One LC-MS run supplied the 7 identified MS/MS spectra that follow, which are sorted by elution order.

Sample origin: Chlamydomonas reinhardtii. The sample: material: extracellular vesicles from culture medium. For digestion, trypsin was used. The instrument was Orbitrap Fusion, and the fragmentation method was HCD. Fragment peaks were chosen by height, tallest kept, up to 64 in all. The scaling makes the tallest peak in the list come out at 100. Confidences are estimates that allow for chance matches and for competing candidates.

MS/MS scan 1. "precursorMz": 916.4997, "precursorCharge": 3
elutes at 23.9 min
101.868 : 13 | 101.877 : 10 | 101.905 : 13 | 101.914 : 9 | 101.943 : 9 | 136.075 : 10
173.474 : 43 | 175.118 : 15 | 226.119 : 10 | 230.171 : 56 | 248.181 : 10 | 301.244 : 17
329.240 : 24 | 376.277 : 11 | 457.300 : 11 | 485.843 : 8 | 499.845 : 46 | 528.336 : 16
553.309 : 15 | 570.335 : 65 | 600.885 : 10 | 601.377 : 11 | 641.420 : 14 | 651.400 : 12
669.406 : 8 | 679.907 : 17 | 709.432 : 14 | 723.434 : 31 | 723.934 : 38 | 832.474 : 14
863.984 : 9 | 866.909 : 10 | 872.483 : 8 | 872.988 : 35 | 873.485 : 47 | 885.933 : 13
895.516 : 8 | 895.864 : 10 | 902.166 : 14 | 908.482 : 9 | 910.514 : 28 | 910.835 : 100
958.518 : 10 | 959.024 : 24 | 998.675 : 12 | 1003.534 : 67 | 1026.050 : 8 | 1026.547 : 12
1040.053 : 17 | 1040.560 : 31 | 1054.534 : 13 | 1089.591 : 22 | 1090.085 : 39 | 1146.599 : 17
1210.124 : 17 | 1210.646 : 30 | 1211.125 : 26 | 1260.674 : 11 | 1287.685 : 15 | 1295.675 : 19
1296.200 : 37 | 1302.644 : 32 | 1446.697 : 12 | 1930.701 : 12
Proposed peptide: [TMT6plex]-VQAIK[TMT6plex]W[Oxidation]TGSPSDGNYVPQLGR, high, 90%
From protein: Flagellar associated protein (CHLRE_02g077800v5, A0A2K3E0C1)
Residues: 696-716
Assignments: 136.075 -> Imm-Y; 175.118 -> y1; 226.119 -> int(PQ); 230.171 -> whole tag; 301.244 -> a1; 329.240 -> b1; 457.300 -> b2; 499.845 -> b5^2; 528.336 -> b3; 553.309 -> y5-NH3; 570.335 -> y5; 600.885 -> b6^2; 641.420 -> b4; 651.400 -> b7^2; 669.406 -> y6; 679.907 -> b8^2; 723.434 -> b9^2; 723.934 -> b9^2+i; 832.474 -> y7; 863.984 -> b12-H2O^2; 866.909 -> y16-NH3^2; 872.988 -> b12^2; 873.485 -> b12^2+i; 910.514 -> prec-H2O^3; 910.835 -> prec-NH3^3; 958.518 -> b14^2; 998.675 -> b5; 1003.534 -> y9; 1040.053 -> b15^2; 1040.560 -> b15^2+i; 1089.591 -> b16^2; 1090.085 -> b16^2+i; 1210.124 -> y20^2; 1302.644 -> y12; 1446.697 -> y14

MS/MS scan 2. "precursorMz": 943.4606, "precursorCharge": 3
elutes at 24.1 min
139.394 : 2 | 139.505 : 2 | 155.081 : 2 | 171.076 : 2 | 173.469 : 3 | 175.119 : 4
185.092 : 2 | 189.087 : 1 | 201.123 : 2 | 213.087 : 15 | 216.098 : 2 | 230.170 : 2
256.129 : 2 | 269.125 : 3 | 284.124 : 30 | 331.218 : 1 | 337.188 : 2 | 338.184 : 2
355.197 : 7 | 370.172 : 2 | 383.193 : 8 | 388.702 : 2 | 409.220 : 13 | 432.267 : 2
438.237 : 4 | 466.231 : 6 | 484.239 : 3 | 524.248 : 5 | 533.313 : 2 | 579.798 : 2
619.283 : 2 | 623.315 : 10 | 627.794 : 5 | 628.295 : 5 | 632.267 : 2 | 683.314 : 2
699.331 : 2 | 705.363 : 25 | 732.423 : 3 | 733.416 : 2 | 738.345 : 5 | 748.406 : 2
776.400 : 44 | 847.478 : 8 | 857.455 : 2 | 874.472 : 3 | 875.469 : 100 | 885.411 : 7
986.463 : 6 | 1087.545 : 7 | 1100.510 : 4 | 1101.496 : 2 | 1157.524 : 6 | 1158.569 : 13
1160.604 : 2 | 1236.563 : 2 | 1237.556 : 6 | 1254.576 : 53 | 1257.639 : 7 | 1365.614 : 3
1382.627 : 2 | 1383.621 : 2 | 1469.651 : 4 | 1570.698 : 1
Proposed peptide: [TMT6plex]-TTTGDAVPDAVTSQPGNTFDVDAYR at M+1, very high, 99%
From protein: C-type lectin domain-containing protein (CHLRE_06g309951v5, A0A2K3DRP3)
Residues: 3654-3678
Assignments: 155.081 -> int(PG); 171.076 -> int(TS-H2O); 175.119 -> y1; 185.092 -> int(PD-CO); 189.087 -> int(TS); 201.123 -> int(VT); 213.087 -> int(PD); 216.098 -> int(SQ); 230.170 -> whole tag; 269.125 -> int(PGN); 284.124 -> int(PDA); 331.218 -> b1; 338.184 -> y2; 370.172 -> int(SQPG); 383.193 -> int(DAVP); 409.220 -> y3; 432.267 -> b2; 484.239 -> int(PDAVT); 524.248 -> y4; 533.313 -> b3; 619.283 -> y11-NH3^2; 623.315 -> y5; 627.794 -> y11^2; 628.295 -> y11^2+i; 632.267 -> int(PGNTFD); 683.314 -> y12-NH3^2; 705.363 -> b5; 738.345 -> y6; 748.406 -> a6; 776.400 -> b6; 847.478 -> a7; 857.455 -> b7-H2O; 875.469 -> b7; 885.411 -> y7; 986.463 -> y8; 1087.545 -> b9; 1100.510 -> y9; 1157.524 -> y10; 1236.563 -> y11-H2O; 1237.556 -> y11-NH3; 1254.576 -> y11; 1257.639 -> b11; 1365.614 -> y12-NH3; 1382.627 -> y12; 1383.621 -> y12+i; 1469.651 -> y13; 1570.698 -> y14

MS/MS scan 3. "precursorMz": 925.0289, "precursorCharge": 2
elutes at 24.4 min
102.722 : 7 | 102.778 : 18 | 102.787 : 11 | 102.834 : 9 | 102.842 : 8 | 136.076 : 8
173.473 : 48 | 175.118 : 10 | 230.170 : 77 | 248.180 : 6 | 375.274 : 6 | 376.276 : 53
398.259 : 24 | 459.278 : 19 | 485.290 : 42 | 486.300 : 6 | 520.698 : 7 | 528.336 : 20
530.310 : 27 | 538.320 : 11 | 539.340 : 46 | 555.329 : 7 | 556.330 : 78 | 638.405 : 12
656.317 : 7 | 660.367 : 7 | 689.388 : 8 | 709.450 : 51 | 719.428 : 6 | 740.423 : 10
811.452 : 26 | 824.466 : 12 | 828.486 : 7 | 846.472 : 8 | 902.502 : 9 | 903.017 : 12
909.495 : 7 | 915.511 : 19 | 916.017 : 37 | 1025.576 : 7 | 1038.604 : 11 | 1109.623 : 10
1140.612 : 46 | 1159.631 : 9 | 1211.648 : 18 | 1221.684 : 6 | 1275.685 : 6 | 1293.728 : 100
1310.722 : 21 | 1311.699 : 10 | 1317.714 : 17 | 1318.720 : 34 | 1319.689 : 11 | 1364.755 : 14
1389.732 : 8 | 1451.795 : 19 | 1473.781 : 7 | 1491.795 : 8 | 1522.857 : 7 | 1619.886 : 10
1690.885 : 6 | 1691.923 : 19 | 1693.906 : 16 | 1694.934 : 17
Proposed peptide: [TMT6plex]-PASAPSAITDAVYK[TMT6plex], very high, 99%
Assignments: 136.076 -> Imm-Y; 230.170 -> whole tag; 376.276 -> y1; 398.259 -> b2; 485.290 -> b3; 528.336 -> a4; 538.320 -> b4-H2O; 539.340 -> y2; 555.329 -> y8^2; 556.330 -> b4; 638.405 -> y3; 709.450 -> y4; 740.423 -> b6; 811.452 -> b7; 824.466 -> y5; 916.017 -> prec-H2O^2; 1025.576 -> b9; 1038.604 -> y7; 1109.623 -> y8; 1140.612 -> b10; 1211.648 -> b11; 1293.728 -> y10; 1310.722 -> b12; 1364.755 -> y11; 1451.795 -> y12; 1473.781 -> b13; 1522.857 -> y13

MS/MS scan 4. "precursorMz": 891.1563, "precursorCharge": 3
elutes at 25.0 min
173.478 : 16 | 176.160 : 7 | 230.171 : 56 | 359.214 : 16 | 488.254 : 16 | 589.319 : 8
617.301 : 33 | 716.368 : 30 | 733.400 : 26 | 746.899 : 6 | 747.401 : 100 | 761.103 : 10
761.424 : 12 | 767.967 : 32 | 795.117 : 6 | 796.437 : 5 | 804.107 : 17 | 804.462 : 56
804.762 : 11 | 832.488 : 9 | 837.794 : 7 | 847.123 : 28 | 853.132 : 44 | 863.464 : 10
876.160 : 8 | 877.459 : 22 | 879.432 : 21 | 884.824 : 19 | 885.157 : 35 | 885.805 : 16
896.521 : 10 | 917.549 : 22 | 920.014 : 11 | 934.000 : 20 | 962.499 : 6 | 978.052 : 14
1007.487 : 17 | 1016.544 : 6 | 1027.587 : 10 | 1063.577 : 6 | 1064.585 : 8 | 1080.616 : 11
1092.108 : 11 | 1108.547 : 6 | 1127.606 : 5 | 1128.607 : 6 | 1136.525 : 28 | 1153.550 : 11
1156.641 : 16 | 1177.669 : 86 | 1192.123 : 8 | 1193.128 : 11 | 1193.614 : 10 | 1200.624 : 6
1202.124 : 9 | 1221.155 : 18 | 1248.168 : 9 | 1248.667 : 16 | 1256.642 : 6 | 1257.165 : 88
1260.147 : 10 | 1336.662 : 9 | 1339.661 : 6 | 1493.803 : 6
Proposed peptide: [TMT6plex]-EEEVYQEK[TMT6plex]PYIGK[TMT6plex]EEL at M+1, very high, 99%
From protein: 40S ribosomal protein S3 (CHLRE_02g102250v5, A0A2K3E2C7)
Residues: 172-187
Assignments: 230.171 -> whole tag; 359.214 -> b1; 488.254 -> b2; 617.301 -> b3; 716.368 -> b4; 747.401 -> b8^2; 767.967 -> y9^2; 804.462 -> y5; 832.488 -> y10^2; 877.459 -> b10^2; 879.432 -> b5; 884.824 -> prec-H2O^3; 885.157 -> prec-NH3^3; 896.521 -> y11^2; 917.549 -> y6; 934.000 -> b11^2; 962.499 -> b12^2; 978.052 -> y12^2; 1007.487 -> b6; 1027.587 -> y13^2; 1063.577 -> y7-NH3; 1064.585 -> y7-NH3+i; 1080.616 -> y7; 1092.108 -> y14^2; 1136.525 -> b7; 1156.641 -> y15^2; 1177.669 -> y8; 1493.803 -> b8

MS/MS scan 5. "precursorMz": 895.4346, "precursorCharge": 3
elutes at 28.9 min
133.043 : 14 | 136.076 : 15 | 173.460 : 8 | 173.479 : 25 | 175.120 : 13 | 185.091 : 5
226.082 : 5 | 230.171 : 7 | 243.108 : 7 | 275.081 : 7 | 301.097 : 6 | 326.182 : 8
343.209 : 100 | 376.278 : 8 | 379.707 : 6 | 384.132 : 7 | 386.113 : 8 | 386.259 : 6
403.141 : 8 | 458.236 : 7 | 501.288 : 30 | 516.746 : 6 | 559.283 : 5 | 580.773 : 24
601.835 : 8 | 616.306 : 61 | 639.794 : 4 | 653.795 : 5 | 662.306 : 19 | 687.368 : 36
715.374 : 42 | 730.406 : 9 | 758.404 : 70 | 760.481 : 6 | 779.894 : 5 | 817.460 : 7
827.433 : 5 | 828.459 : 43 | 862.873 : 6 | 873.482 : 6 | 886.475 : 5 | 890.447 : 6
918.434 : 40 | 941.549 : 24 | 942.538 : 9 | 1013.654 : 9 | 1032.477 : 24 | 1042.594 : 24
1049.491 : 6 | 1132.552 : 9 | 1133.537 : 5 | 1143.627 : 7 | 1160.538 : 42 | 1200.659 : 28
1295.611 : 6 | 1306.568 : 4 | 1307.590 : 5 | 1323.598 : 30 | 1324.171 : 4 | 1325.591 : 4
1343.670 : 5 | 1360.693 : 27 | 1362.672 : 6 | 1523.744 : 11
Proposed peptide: [TMT6plex]-GVDWAC[Carbamidomethyl]NQYC[Carbamidomethyl]GTTLLVGTDPAR at M+1, very high, 99%
From protein: Endoglucanase (CHLRE_17g730550v5, A0A2K3CQY0)
Residues: 702-723
Assignments: 133.043 -> Imm-C(cam); 136.076 -> Imm-Y; 175.120 -> y1; 230.171 -> whole tag; 243.108 -> int(NQ); 275.081 -> int(C[Carbamidomethyl]N); 326.182 -> y3-NH3; 343.209 -> y3; 386.259 -> b2; 403.141 -> int(C[Carbamidomethyl]NQ); 458.236 -> y4; 501.288 -> b3; 559.283 -> y5; 616.306 -> y6; 687.368 -> b4; 715.374 -> y7; 730.406 -> a5; 758.404 -> b5; 828.459 -> y8; 918.434 -> b6; 941.549 -> y9; 1032.477 -> b7; 1042.594 -> y10; 1143.627 -> y11; 1160.538 -> b8; 1200.659 -> y12; 1295.611 -> a9; 1306.568 -> b9-NH3; 1323.598 -> b9; 1343.670 -> y13-NH3; 1360.693 -> y13; 1523.744 -> y14

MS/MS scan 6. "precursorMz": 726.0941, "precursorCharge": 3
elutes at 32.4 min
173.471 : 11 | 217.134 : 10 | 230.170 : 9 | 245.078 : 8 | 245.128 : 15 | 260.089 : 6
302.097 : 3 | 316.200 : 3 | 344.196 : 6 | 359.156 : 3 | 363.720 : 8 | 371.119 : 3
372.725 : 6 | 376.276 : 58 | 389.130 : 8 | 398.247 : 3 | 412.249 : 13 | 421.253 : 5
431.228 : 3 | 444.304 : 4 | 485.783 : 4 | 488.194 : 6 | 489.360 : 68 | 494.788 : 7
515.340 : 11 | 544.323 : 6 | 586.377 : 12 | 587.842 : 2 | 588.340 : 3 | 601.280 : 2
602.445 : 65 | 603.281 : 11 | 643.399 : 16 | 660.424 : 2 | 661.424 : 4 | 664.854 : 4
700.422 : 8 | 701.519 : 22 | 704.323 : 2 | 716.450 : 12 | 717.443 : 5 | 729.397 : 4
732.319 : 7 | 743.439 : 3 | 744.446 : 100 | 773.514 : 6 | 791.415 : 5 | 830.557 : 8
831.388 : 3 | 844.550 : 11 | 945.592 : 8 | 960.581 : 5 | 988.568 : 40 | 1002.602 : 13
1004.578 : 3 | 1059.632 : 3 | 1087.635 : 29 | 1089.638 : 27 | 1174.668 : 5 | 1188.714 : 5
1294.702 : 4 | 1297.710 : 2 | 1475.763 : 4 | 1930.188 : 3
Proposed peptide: [TMT6plex]-TLAAGTPFVSGDEVLIK[TMT6plex], very high, 99%
Assignments: 217.134 -> int(PF-CO); 230.170 -> whole tag; 245.078 -> int(DE); 245.128 -> int(PF); 260.089 -> int(SGD); 302.097 -> int(GDE); 344.196 -> int(PFV); 359.156 -> int(VSGD); 376.276 -> y1; 389.130 -> int(SGDE); 431.228 -> int(PFVS); 444.304 -> b2; 489.360 -> y2; 515.340 -> b3; 586.377 -> b4; 602.445 -> y3; 603.281 -> int(PFVSGD); 643.399 -> b5; 701.519 -> y4; 716.450 -> a6; 744.446 -> b6; 830.557 -> y5; 945.592 -> y6; 988.568 -> b8; 1002.602 -> y7; 1087.635 -> b9; 1089.638 -> y8; 1174.668 -> b10; 1188.714 -> y9; 1475.763 -> b13

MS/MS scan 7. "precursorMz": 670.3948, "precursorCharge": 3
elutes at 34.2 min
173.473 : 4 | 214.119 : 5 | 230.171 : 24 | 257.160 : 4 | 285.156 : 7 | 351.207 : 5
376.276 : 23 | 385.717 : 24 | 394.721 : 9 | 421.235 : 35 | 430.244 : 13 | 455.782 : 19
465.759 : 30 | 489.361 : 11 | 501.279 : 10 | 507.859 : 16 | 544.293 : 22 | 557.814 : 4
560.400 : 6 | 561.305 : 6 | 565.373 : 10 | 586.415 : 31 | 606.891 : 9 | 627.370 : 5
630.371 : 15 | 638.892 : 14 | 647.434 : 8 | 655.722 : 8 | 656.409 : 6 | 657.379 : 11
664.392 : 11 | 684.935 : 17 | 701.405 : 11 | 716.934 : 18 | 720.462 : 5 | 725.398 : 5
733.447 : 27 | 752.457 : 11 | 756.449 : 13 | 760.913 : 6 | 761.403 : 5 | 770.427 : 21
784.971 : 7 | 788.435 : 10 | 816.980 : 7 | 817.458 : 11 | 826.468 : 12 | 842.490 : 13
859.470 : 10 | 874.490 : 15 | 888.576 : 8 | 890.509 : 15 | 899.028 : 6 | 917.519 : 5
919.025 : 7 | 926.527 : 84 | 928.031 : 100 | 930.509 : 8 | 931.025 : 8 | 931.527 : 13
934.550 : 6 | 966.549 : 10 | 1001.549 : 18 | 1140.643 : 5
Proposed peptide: [TMT6plex]-GAADIVLTEAGLSAIK[TMT6plex], carrying a sodium ion in place of a proton (+21.982 Da) at an undetermined site, high, 90%
From protein: Plasma membrane ATPase (PMA2, Q93Z22)
Residues: 633-648
Assignments: 230.171 -> whole tag; 376.276 -> y1; 489.361 -> y2; 544.293 -> b4; 560.400 -> y3; 627.370 -> y10^2; 647.434 -> y4; 657.379 -> b5; 664.392 -> prec-H2O^3; 733.447 -> y12^2; 756.449 -> b6; 888.576 -> y7; 1140.643 -> y9